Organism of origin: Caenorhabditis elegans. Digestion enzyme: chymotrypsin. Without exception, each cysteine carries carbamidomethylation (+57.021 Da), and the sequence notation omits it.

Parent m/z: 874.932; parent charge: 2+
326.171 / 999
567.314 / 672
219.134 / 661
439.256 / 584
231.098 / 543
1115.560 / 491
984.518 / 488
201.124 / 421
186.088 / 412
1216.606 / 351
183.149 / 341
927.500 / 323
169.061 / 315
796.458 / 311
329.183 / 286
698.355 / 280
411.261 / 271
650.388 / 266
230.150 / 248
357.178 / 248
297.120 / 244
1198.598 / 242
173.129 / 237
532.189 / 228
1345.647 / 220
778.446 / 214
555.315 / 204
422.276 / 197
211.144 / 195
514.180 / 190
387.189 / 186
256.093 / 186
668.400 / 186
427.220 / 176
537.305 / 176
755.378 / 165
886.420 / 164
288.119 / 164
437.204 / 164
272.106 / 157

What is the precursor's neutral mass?
That works out to 1747.849 Da: (m/z − 1.00728) × 2.

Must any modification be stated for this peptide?
No, none to report.

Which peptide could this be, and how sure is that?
{"KTPIDIQMGMTEGQSL": "99%"}

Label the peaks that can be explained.
326.171  internal-PID
567.314  internal-PIDIQ
219.134  y2
439.256  internal-PIDI
231.098  internal-TE
1115.560  b10
984.518  b9
201.124  y2-18
186.088  internal-GQ
1216.606  b11
183.149  internal-PI-28
927.500  b8
796.458  b7
329.183  y3-18
698.355  internal-PIDIQM
650.388  b6-18
230.150  b2
357.178  internal-DIQ
1198.598  b11-18
1345.647  b12
778.446  b7-18
555.315  b5
422.276  b4-18
211.144  internal-PI
387.189  y4-17
668.400  b6
427.220  internal-TPID
537.305  b5-18
288.119  internal-TEG

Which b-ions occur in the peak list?
b2, b5, b6, b7, b8, b9, b10, b11 and b12.

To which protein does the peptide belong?
Succinate--CoA ligase [GDP-forming] subunit beta, mitochondrial (sucg-1, P53589), residues 174 to 189.